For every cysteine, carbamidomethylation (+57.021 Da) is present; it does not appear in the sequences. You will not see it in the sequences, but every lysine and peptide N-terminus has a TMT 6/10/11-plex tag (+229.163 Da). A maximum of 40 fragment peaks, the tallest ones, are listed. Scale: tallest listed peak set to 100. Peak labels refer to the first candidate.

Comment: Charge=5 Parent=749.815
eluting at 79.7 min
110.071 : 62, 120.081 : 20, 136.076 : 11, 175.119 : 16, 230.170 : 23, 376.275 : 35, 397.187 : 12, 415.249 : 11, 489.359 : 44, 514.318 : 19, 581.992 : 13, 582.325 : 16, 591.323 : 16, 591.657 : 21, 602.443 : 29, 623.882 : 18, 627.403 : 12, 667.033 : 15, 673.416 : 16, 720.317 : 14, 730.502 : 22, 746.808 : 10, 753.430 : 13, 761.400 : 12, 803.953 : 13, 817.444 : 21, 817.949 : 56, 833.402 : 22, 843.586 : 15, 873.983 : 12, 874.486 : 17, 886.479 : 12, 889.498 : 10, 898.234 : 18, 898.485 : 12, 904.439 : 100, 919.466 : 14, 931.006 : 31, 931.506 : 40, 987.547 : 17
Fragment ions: 110.071: immonium H, 120.081: immonium F, 136.076: immonium Y, 175.119: y1, 230.170: tag ion, 415.249: b2, 514.318: b3, 591.323: b11+++, 591.657: b11+++ isotope, 623.882: b7++, 627.403: b4, 667.033: b13+++, 673.416: b8++, 753.430: b9++, 817.444: y11++, 817.949: b10++, 873.983: y12++, 874.486: y12++ isotope, 886.479: b11++, 889.498: b6, 919.466: y7, 931.006: y13++, 931.506: y13++ isotope, 987.547: y14++
Top hit: GQVLFDKVCEHLNLLEKDYFGLTYR (high)
Modifications: only the fixed ones
Elemental formula: C164[13C]12H273N38[15N]3O46S
Monoisotopic mass: 3744.0318 Da
Precursor neutral mass: 3744.039 Da
Residues the ladder does not order: G1-Q2, F5-D6, L15-D18, Y19-Y24
Probable second peptide in the scan: SCENLAPFSTALQLLK, charge 3, m/z 750.76; its peaks: 376.275: y1, 489.359: y2, 602.443: y3, 720.317: b4, 730.502: y4, 833.402: b5, 843.586: y5, 904.439: b6

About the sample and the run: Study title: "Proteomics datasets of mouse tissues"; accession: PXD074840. The sample is from Mus musculus. The sample: strain: C57BL/6N; sex: male and female mixed in TMT set. Proteins were proteolysed with trypsin. Recorded with HCD fragmentation (instrument: Orbitrap Exploris 240).